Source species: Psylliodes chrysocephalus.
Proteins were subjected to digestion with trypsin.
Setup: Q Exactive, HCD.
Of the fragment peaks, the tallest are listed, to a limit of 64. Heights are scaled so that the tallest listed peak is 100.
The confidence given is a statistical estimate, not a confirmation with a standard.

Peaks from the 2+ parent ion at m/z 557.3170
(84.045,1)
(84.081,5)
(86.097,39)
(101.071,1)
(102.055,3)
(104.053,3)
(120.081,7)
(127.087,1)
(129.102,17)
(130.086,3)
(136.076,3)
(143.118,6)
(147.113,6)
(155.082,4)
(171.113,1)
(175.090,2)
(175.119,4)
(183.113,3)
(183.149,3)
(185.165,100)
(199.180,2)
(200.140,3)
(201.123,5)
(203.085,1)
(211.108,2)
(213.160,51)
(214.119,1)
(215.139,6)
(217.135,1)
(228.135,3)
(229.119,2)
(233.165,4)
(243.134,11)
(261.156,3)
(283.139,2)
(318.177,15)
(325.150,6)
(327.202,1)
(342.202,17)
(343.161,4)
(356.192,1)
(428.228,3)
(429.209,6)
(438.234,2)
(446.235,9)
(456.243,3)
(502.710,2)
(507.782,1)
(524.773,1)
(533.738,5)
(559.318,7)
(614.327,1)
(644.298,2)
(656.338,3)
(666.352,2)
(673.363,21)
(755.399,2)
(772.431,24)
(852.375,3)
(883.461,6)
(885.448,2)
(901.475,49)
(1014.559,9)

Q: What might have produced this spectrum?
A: VLEVNLQGNK (99%)

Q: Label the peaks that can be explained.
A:
mz,ion
185.17,a2
213.16,b2
901.48,y8
86.10,immonium L/I
772.43,y7
673.36,y6
129.10,y1-H2O
342.20,b3
318.18,y3
243.13,internal-LE
1014.56,y9
446.24,y4
559.32,y5
429.21,y4-NH3
215.14,internal-LE-CO
147.11,y1
883.46,y8-H2O
325.15,internal-EVN-H2O
84.08,immonium K-NH3
201.12,internal-EV-CO
343.16,internal-EVN
261.16,y2
656.34,y6-NH3
228.14,internal-NL
428.23,y4-H2O
102.06,immonium E
456.24,internal-LEVN
130.09,y1-NH3
200.14,internal-NL-CO
755.40,y7-NH3
229.12,internal-EV
211.11,internal-EV-H2O
101.07,immonium Q
327.20,internal-VNL
356.19,internal-NLQ
507.78,y9^2
214.12,internal-VN
84.05,immonium E-H2O